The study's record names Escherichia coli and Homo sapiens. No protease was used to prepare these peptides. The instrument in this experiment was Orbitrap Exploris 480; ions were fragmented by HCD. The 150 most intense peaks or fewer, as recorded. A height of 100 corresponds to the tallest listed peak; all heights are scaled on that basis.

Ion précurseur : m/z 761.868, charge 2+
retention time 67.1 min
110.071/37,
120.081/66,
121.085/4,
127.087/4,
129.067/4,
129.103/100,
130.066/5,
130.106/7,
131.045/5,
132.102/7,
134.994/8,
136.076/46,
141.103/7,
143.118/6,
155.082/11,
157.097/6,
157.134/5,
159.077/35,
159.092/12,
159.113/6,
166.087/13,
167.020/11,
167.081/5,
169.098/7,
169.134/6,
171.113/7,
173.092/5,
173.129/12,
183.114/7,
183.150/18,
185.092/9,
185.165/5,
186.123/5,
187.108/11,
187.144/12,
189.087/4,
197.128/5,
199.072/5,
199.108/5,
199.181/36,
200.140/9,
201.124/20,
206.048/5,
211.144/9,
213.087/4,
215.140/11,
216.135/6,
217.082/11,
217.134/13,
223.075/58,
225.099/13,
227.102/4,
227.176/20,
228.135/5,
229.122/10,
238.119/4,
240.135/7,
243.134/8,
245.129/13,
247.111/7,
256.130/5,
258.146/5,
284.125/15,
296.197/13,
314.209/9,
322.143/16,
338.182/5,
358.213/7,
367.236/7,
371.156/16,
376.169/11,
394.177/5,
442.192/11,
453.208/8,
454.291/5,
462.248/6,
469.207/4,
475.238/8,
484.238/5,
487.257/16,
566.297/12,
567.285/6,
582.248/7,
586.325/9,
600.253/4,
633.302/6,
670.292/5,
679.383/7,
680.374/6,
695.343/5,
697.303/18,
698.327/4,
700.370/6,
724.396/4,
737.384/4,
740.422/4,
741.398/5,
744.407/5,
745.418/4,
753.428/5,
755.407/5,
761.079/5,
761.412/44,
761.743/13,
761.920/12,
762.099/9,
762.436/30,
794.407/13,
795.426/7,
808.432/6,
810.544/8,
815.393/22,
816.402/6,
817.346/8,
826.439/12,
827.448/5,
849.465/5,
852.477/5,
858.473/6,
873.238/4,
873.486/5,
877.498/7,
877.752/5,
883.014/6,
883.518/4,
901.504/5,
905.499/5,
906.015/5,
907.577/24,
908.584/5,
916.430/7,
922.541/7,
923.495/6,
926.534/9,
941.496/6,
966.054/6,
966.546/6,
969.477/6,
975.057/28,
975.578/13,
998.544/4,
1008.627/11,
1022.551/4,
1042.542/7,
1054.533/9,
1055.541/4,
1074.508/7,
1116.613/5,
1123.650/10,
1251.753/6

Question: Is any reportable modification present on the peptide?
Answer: Yes, specifically oxidation on M14.

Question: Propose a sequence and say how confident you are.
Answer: IISAPSADAPMFVM[Oxidation]G [very high, 99%]

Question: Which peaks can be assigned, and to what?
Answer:
ion	m/z
immonium F	120.08
immonium F isotope	121.09
y2-64	159.08
a2	199.18
y2	223.08
b2	227.18
int SAP-18	238.12
int SAP	256.13
y3-64	258.15
int DAP	284.13
b3-18	296.20
b3	314.21
y3	322.14
b4-18	367.24
int PSAD	371.16
int PMF	376.17
int PSADA	442.19
y4	469.21
int PMFV	475.24
y5	600.25
y6	697.30
b8-18	737.38
b8	755.41
b9-18	808.43
b9	826.44
b9 isotope	827.45
b10	923.50
b11	1054.53
b11 isotope	1055.54

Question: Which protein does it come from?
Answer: Glyceraldehyde-3-phosphate dehydrogenase (GAPDH, P04406, Homo sapiens), residues 120 to 134.

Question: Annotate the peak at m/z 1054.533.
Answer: m/z 1054.533 is identified as b11, representing the first 11 residues (IISAPSADAPM), charge 1+.

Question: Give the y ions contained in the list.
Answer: y2, y3, y4, y5 and y6.

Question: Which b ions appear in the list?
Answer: b2, b3, b8, b9, b10 and b11.